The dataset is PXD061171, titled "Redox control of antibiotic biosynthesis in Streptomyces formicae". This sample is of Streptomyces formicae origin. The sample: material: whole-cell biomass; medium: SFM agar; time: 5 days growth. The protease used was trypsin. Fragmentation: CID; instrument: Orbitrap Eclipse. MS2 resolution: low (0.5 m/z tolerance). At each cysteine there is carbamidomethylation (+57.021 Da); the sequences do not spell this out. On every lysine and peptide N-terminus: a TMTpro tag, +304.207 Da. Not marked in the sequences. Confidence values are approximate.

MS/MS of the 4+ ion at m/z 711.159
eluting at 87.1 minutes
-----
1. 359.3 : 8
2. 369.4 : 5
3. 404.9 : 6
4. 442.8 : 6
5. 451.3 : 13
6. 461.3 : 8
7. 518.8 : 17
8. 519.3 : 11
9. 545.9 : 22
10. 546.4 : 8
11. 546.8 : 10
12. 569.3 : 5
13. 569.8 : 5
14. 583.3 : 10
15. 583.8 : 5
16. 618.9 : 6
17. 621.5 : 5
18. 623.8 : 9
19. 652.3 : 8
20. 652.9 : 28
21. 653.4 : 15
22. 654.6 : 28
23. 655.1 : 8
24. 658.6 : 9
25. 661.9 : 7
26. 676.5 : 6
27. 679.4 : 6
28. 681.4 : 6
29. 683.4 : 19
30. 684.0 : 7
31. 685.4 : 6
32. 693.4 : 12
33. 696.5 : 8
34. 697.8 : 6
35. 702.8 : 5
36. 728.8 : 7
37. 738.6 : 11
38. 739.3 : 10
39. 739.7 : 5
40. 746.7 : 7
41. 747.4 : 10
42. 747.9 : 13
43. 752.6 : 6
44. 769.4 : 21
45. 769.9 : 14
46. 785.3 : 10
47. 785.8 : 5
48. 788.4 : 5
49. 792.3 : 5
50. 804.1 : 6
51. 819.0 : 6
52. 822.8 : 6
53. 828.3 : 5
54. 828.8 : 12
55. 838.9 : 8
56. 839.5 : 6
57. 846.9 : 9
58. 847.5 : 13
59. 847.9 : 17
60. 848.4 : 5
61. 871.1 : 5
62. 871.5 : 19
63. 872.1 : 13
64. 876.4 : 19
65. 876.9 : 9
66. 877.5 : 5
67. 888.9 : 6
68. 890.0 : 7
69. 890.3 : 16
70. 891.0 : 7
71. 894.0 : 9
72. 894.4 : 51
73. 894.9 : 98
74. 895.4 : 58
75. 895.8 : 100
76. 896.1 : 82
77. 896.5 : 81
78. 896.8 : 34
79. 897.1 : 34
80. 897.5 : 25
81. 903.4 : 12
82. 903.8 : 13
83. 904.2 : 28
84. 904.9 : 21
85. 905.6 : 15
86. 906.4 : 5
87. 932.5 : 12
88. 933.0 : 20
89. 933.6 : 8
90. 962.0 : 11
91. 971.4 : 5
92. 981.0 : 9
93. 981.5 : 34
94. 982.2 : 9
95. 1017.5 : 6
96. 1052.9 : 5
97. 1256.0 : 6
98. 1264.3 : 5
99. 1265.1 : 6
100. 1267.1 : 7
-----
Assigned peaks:
359.3 → y3
461.3 → b3 2+
518.8 → b4 2+
545.9 → y7 2+
583.3 → b5 2+
652.9 → y9 2+
683.4 → b7 2+
739.3 → y11 2+
769.4 → b9 2+
819.0 → b10 2+
828.8 → b15 3+
838.9 → y13 2+
876.4 → b11 2+
903.4 → y14 2+
1017.5 → y16 2+
Leading candidate: KALDEAEGDVDKAVEALR [99%]
Mods: only the fixed ones; Theoretical neutral mass: 2840.6065 Da; Matched intensity: 14%; Cleavages seen: 9 of 17; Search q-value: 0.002; Source protein: Elongation factor Ts (tsf, A0A291QGI1); Position in protein: 25-42; Taxon: Streptomyces formicae